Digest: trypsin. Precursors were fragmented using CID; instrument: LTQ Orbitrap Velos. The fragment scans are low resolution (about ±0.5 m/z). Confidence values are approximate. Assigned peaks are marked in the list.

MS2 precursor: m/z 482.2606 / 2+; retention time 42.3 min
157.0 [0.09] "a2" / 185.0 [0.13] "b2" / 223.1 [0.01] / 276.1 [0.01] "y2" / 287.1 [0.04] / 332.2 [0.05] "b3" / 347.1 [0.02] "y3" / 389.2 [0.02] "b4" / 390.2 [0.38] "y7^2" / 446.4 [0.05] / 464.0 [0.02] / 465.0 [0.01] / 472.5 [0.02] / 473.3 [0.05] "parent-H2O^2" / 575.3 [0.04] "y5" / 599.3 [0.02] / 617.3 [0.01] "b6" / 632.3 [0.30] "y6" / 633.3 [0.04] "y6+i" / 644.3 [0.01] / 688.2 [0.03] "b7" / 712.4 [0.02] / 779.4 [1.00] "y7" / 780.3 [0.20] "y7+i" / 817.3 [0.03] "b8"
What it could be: {"ALFGEVAEK": 0.99}
Elemental formula: C44H70N10O14
Theoretical neutral mass: 962.5073 Da
Precursor mass error: -0.7 ppm
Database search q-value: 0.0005